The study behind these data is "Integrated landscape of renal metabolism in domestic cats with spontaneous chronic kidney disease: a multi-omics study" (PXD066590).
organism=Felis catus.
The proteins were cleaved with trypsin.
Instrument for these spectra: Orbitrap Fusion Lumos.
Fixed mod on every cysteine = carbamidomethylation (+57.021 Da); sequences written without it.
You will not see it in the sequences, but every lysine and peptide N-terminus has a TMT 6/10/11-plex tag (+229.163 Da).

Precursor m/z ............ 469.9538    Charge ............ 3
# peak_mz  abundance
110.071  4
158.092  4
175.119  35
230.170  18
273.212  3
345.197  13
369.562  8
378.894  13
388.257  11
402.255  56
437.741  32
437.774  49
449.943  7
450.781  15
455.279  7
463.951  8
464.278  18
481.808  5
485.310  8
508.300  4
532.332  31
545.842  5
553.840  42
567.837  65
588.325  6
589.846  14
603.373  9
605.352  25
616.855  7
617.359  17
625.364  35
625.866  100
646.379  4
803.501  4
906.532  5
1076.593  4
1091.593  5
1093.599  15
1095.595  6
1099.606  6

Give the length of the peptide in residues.
Number of residues: 8.

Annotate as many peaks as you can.
175.12 -> y1 +R, 508.30 -> y4 +PHV, 605.35 -> y5 +P, 481.81 -> y6²⁺ +K, 532.33 -> y7²⁺ +T, 345.20 -> b1 +D, 803.50 -> b3 +TK, 402.26 -> b3²⁺, 450.78 -> b4²⁺ +P, 567.84 -> b6²⁺ +PH, 158.09 -> y1-NH3, 588.33 -> y5-NH3, 463.95 -> p-H2O³⁺, 464.28 -> p-NH3³⁺, 110.07 -> immonium H, 230.17 -> cleaved tag

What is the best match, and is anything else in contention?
{"DTKPPHVR": "99%"}

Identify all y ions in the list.
y1, y4, y5, y6 and y7.